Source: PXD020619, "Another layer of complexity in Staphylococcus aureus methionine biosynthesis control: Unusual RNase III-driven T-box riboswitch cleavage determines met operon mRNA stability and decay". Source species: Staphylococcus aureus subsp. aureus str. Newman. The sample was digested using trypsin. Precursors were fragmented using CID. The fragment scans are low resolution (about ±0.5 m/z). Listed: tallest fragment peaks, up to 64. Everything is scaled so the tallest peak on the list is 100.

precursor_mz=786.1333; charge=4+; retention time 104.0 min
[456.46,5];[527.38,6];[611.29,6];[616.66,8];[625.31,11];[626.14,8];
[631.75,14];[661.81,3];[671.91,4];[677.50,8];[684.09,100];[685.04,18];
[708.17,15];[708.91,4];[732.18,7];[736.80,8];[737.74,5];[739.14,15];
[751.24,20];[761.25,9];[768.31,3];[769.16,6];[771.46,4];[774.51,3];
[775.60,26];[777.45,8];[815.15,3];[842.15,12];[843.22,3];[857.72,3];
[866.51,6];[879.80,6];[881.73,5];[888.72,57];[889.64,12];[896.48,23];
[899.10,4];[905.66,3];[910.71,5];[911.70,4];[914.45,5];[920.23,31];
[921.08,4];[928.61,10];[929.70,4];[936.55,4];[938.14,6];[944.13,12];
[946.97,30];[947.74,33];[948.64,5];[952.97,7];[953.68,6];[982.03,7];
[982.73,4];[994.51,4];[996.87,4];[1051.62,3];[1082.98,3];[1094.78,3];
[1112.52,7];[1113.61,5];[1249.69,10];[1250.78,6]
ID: TPDGEFR(+10.01)DIAHPINSDMR(+10.01)QEIQDAVMK(+8.01)
Estimated probability: 99%
Modifications: a heavy SILAC label on R7, a heavy SILAC label on R18 and a heavy SILAC label on K27
Precursor mass error: +0.9 ppm
Share of listed intensity explained: 50%
Bond coverage: 7 of 26
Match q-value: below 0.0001
Organism: Staphylococcus aureus
Residues whose order the peaks leave open: T1-D8, I9-A10, P12-I13, N14-D16, M17-D23, V25-K27
Fragment annotation: 625.31: b11^2+, 631.75: y16^3+, 677.50: y17^3+, 684.09: y11^2+, 739.14: y19^3+, 842.15: y14^2+, 888.72: b16^2+, 896.48: b23^3+, 920.23: b24^3+, 928.61: b8, 929.70: b8 isotope, 946.97: y16^2+, 1112.52: b10, 1113.61: b10 isotope, 1249.69: b11, 1250.78: b11 isotope